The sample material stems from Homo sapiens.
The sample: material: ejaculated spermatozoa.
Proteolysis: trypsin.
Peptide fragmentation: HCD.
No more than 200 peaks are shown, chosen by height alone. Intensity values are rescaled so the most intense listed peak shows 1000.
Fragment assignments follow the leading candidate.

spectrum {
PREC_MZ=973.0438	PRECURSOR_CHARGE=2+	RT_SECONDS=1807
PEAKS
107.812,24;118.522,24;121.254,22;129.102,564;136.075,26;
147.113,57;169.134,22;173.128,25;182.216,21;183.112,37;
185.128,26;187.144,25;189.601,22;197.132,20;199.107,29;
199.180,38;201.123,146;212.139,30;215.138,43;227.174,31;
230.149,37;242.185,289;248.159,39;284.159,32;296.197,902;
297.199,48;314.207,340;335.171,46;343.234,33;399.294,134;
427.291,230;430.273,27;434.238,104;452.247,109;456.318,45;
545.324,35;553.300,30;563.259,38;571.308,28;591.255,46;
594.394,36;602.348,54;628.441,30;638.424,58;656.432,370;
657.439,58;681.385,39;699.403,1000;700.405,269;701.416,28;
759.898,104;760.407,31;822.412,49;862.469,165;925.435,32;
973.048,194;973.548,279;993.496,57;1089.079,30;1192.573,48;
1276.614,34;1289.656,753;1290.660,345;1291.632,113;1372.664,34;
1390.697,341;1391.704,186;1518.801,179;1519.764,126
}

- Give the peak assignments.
  699.403 [y7]; 296.197 [b3-H2O]; 1289.656 [y12]; 129.102 [y1-H2O]; 656.432 [b6]; 1290.660 [y12 13C]; 1390.697 [y13]; 314.207 [b3]; 242.185 [int IK]; 973.548 [prec++ 13C]; 700.405 [y7 13C]; 427.291 [b4]; 973.048 [prec++]; 1391.704 [y13 13C]; 1518.801 [y14]; 862.469 [y8]; 201.123 [b2]; 399.294 [a4]; 452.247 [int PGPTV]; 759.898 [y14++]; 657.439 [b6 13C]; 638.424 [b6-H2O]; 993.496 [y9]; 147.113 [y1]; 602.348 [y6]; 297.199 [b3-H2O 13C]; 591.255 [int PAQMY]; 456.318 [int TIIK]; 215.138 [int TI]; 681.385 [y7-H2O]; 248.159 [y2]; 199.180 [int II-CO]; 230.149 [y2-H2O]; 183.112 [b2-H2O]; 545.324 [y5]; 343.234 [int IKT]; 227.174 [int II]; 553.300 [int PGPTVT]; 628.441 [a6]; 199.107 [int TP]; 430.273 [y4-H2O]; 136.075 [imm. Y]; 187.144 [int TI-CO]; 173.128 [a2]

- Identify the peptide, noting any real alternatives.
  VTIIKTPAQMYPGPTVTK (almost certain, 99%)

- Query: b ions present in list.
  b2, b3, b4 and b6.

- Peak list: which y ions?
  y1, y2, y5, y6, y7, y8, y9, y12, y13 and y14.